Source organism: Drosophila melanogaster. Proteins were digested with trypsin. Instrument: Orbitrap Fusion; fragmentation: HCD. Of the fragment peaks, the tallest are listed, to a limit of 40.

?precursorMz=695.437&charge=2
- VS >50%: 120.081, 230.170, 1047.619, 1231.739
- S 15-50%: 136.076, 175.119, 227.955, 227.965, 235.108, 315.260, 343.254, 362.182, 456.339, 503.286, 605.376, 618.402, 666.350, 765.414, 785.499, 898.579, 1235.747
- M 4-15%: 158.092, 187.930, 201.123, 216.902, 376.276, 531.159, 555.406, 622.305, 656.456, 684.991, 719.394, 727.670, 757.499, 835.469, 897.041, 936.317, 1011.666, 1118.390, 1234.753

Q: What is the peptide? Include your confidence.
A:
1. [TMT6plex]-ILVTELLFGR - 0.99

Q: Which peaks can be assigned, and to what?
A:
120.081 imm F
158.092 y1-NH3
175.119 y1
201.123 int VT
230.170 intact tag
315.260 a1
343.254 b1
362.182 y3-NH3
456.339 b2
503.286 int ELLF
555.406 b3
605.376 y5
656.456 b4
757.499 a5
785.499 b5
835.469 y7
898.579 b6
1011.666 b7
1047.619 y9